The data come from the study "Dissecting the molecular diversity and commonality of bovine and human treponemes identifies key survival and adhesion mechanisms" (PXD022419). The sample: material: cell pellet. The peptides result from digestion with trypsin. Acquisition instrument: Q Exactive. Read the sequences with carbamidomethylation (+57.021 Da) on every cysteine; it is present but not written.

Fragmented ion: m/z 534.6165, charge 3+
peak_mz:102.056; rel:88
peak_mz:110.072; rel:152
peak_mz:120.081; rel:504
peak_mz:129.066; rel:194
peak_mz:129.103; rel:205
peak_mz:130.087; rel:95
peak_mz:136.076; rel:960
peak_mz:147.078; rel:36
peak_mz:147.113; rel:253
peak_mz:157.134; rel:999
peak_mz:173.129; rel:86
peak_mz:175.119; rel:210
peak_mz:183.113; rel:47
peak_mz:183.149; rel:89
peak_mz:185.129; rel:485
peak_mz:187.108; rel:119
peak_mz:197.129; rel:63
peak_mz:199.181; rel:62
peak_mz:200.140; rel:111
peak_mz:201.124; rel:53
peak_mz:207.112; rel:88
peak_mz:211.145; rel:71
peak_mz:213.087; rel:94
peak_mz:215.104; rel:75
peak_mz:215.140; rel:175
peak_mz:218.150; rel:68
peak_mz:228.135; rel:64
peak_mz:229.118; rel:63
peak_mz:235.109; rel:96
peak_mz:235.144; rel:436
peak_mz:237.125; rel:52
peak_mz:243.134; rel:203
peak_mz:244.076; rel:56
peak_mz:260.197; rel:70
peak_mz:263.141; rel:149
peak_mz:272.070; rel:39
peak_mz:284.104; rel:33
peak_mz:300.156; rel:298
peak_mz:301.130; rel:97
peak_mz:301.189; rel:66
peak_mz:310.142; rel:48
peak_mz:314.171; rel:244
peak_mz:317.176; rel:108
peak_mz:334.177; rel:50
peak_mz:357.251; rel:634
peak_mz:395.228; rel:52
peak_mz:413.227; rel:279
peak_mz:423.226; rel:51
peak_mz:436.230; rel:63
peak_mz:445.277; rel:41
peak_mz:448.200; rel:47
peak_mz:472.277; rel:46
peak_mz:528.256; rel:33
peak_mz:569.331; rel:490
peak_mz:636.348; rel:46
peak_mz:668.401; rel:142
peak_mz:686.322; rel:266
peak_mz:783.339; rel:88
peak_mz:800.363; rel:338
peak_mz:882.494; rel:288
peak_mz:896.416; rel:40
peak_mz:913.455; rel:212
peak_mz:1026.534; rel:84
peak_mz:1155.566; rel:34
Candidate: VYALEILNGTDTHR, probability 99%
Elemental formula: C70H112N20O23
Error: +4.2 ppm
Explained intensity: 35%
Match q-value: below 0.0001
Neutral mass: 1600.828 Da
Peak annotations:
* 175.119 = y(1)
* 413.227 = y(3)
* 207.112 = y(3)^2
* 528.256 = y(4)
* 686.322 = y(6)
* 800.363 = y(7)
* 913.455 = y(8)
* 1026.534 = y(9)
* 1155.566 = y(10)
* 263.141 = b(2)
* 334.177 = b(3)
* 783.339 = y(7)-NH3
* 896.416 = y(8)-NH3
* 235.144 = a(2)
* 314.171 = int(ALE)
* 102.056 = Imm-E
* 110.072 = Imm-H
* 136.076 = Imm-Y
Probably mixed in: AIDVVPDPLK (2+), giving y(1) 147.113, b(2) 185.129, y(2) 260.197, b(3) 300.156, y(3) 357.251, y(4) 472.277, y(5) 569.331, y(6) 668.401, y(8) 882.494